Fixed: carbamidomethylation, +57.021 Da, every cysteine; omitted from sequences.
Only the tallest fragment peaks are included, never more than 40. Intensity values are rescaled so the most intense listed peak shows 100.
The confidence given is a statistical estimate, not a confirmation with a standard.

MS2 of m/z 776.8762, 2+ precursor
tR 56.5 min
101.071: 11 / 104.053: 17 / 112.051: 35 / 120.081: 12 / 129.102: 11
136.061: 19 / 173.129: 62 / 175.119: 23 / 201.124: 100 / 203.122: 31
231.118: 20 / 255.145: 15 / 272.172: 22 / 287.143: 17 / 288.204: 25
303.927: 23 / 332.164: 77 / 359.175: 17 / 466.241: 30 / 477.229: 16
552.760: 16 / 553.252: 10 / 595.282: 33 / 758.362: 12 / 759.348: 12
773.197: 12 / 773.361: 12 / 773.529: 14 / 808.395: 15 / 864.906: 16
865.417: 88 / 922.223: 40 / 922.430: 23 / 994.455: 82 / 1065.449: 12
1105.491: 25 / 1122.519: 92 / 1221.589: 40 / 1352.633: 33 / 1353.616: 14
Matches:
* TVMVQEGNVEGAYR: firm
PTMs: none | Cleavages seen: 9 of 13 | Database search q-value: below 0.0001 | Species: Mus musculus | Order taken from the database: T1-V2, N8-V9, G11-Y13
Peak labels: 101.071 is Q immonium, 104.053 is M immonium, 173.129 is a2, 175.119 is y1, 201.124 is b2, 203.122 is internal-VM-28, 231.118 is internal-VM, 332.164 is b3, 359.175 is internal-MVQ, 466.241 is y4, 552.760 is y10-18^2, 553.252 is y10-17^2, 595.282 is y5, 808.395 is y7, 865.417 is y8, 994.455 is y9, 1105.491 is y10-17, 1122.519 is y10, 1221.589 is y11, 1352.633 is y12

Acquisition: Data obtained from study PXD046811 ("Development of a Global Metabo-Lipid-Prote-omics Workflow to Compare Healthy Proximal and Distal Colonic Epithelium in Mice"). Biological source: Mus musculus. Proteolysis was carried out with trypsin. Recorded with HCD fragmentation (instrument: Q Exactive HF-X).